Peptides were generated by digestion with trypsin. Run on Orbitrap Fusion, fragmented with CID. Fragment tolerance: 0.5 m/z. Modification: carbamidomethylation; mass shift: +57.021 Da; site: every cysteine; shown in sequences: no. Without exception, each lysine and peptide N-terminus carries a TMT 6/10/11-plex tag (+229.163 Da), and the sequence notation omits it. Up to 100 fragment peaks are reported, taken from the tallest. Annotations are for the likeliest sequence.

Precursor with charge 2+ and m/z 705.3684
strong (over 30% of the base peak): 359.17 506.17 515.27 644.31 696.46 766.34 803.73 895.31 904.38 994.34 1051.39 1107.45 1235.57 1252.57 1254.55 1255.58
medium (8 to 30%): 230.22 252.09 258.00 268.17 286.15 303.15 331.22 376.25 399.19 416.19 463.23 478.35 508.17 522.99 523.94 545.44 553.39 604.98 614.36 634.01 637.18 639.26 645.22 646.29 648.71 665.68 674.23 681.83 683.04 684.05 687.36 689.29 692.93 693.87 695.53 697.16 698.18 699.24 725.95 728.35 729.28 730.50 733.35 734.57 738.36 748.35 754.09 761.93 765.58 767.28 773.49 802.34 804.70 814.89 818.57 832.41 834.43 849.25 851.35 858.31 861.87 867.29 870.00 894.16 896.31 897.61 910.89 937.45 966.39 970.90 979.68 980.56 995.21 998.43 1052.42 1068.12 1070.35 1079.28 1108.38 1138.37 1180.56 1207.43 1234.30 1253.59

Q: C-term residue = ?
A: The residue is arginine (R).

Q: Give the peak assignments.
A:
ion	m/z
y2	303.15
y3	416.19
y4	515.27
y5	644.31
y6	773.49
y7	904.38
y8	1051.39
b1	359.17
b2	506.17
b3	637.18
b4	766.34
b5	895.31
b6	994.34
b7	1107.45
b8	1235.57
y3-NH3	399.19
a1	331.22
precursor-H2O²⁺	696.46
y5+i	645.22
b4+i	767.28
b5+i	896.31
b6+i	995.21
y8+i	1052.42
b7+i	1108.38

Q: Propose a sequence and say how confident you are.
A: EFMEEVIQR
How sure: 0.99

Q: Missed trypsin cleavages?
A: Count: 0.